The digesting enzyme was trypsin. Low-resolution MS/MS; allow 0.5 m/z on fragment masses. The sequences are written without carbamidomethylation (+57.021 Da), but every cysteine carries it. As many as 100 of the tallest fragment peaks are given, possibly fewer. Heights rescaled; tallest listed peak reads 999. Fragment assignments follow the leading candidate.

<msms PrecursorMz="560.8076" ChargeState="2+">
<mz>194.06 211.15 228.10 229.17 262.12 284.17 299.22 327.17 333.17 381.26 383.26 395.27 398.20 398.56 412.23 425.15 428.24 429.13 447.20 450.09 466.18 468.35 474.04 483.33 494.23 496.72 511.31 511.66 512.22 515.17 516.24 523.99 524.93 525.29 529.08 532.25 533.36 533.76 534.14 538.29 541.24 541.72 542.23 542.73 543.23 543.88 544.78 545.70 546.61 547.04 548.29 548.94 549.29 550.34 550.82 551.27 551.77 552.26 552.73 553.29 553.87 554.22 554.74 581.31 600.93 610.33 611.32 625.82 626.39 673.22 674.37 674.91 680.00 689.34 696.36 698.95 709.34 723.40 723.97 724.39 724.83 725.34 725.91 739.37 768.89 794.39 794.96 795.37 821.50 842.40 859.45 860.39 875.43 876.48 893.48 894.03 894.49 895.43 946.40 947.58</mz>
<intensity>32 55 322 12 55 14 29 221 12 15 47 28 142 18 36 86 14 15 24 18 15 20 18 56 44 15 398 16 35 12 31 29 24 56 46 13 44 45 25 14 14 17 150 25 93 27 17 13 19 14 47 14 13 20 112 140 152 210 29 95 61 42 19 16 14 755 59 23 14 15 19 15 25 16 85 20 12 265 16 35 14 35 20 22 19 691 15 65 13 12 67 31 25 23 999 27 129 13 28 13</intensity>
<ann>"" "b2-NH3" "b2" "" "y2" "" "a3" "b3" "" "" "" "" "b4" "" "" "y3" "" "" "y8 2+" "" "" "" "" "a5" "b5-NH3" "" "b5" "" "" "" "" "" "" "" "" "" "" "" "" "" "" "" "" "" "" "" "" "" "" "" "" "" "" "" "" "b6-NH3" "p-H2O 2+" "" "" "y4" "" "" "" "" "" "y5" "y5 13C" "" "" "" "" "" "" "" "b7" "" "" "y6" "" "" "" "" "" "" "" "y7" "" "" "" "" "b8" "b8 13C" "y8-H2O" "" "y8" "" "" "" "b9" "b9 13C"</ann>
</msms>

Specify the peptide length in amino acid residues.
Peptide length = 10 residues.

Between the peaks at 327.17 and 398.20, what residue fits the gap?
Measured gap 71.03 versus residue mass 71.04: a match to alanine (A).

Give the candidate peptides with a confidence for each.
VQVALGQYSR - 0.99

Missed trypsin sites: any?
No missed cleavages.

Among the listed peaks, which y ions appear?
y2, y3, y4, y5, y6, y7 and y8.

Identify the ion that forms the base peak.
It is y8 at m/z 893.48: the last 8 residues (VALGQYSR), charge 1+.

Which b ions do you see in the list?
b2, b3, b4, b5, b7, b8 and b9.